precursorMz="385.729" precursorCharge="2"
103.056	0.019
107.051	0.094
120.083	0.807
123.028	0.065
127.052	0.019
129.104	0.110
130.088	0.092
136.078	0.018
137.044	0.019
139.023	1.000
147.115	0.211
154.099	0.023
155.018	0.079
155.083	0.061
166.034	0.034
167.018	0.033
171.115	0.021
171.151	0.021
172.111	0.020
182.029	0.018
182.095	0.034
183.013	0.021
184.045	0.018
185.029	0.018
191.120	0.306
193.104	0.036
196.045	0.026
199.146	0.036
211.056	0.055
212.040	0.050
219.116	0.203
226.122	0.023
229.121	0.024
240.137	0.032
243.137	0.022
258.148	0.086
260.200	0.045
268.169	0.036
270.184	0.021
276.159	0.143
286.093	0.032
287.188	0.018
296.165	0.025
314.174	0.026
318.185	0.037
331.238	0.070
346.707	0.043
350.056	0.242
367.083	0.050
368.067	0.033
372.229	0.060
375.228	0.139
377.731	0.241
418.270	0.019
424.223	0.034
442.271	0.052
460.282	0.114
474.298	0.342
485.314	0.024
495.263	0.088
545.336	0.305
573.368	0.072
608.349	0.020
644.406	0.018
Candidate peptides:
#1 GDILPQK - 0.85
#2 other - 0.15
Mods: none | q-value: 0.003 | Taxon: Leuconostoc gelidum | Neutral mass: 769.443 Da | Residues the ladder does not order: G1-I3, P5-Q6
Ions assigned:
147.115 → y1+
129.104 → y1-H2O+
130.088 → y1-NH3+
258.148 → a3+
372.229 → y3+
485.314 → y4+

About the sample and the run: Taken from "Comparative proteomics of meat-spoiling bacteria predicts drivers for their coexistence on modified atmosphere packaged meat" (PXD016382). Sample details: material: bacterial cells; medium: meat simulation medium; time: exponential growth phase. Proteolysis was carried out with trypsin. Instrument = Q Exactive HF-X; fragmentation = HCD.